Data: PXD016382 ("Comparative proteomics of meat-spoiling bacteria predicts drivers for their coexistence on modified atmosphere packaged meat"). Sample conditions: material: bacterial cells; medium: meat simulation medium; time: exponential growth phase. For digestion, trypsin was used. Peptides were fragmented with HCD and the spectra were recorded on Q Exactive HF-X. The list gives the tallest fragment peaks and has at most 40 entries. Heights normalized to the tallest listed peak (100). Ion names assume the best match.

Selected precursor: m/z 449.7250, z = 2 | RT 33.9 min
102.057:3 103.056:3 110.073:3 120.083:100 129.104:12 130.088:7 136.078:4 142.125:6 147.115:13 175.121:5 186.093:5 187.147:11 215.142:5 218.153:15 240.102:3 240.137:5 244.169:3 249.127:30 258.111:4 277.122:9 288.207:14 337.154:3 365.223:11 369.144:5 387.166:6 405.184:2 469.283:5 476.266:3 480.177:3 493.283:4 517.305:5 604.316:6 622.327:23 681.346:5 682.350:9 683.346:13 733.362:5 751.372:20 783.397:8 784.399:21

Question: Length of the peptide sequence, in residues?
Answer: Residues: 7.

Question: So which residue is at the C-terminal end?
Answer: K (lysine).

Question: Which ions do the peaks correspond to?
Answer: 102.06 = Imm-E; 120.08 = Imm-F; 129.10 = y1-H2O; 130.09 = y1-NH3; 147.12 = y1; 218.15 = y2; 240.10 = int(EQ-H2O); 249.13 = a2; 258.11 = int(EQ); 277.12 = b2; 365.22 = y3; 405.18 = int(EQF); 493.28 = y4; 604.32 = y5-H2O; 622.33 = y5; 733.36 = y6-H2O; 751.37 = y6

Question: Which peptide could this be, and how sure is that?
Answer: FEEQFAK
Assignment confidence: 99%
Alternatives: none

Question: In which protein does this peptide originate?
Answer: Flavodoxin domain-containing protein (KIJ12_08410, A0A9Q3SWP5, Leuconostoc gasicomitatum), residues 105 to 111; it is shared, with other genes numbering 1.

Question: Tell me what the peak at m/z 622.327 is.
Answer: The annotation at m/z 622.327 is y5, which stands for the last 5 residues (EQFAK), charge 1+.

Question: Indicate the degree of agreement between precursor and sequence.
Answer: The theoretical value, m/z 449.7189, yields a relative error of +13.6 ppm.